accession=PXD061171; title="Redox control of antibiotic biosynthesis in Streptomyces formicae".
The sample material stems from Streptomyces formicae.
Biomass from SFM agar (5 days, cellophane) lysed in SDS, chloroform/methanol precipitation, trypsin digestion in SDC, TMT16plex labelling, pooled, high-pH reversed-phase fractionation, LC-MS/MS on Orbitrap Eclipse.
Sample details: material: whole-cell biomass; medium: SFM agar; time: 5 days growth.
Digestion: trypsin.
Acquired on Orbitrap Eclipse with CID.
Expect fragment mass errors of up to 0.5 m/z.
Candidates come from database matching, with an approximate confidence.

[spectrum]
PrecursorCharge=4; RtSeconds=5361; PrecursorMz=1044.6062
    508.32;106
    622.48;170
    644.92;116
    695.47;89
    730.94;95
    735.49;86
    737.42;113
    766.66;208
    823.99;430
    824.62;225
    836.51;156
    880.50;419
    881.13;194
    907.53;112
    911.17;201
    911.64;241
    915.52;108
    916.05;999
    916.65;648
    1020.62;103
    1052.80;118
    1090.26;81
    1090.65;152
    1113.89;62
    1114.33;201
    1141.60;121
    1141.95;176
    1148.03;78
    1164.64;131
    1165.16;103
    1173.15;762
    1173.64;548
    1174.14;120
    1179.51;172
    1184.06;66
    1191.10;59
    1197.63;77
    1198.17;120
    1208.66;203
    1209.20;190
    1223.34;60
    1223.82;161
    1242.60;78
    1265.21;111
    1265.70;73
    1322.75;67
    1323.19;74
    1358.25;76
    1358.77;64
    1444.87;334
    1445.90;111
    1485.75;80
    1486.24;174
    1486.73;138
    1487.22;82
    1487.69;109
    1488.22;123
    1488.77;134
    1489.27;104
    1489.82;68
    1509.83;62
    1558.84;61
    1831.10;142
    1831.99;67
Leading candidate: [TMTpro]-K[TMTpro]QGPGLVTAADIAPPAGVEVHNPDLVLATLNGK[TMTpro]
Assignment confidence: 99%
Monoisotopic mass: 4174.3936 Da | Precursor mass error: +0.5 ppm | Bond coverage: 18 of 32 | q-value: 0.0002 | From protein: DNA-directed RNA polymerase subunit alpha (rpoA, A0A291QDG2)
Matched peaks: 508.32 [y2], 622.48 [y3], 644.92 [b7 2+], 695.47 [b8 2+], 730.94 [b9 2+], 735.49 [y4], 737.42 [b1], 766.66 [b10 2+], 823.99 [b11 2+], 836.51 [y5], 880.50 [b12 2+], 907.53 [y6], 916.05 [b13 2+], 1020.62 [y7], 1090.65 [b27 3+], 1114.33 [b28 3+], 1148.03 [b29 3+], 1173.15 [y20 2+], 1191.10 [b19 2+], 1208.66 [y21 2+], 1242.60 [b32 3+], 1265.21 [y22 2+], 1323.19 [y23 2+], 1358.25 [y24 2+], 1444.87 [y11], 1445.90 [y11 isotope], 1558.84 [y12], 1831.10 [b13], 1831.99 [b13 isotope]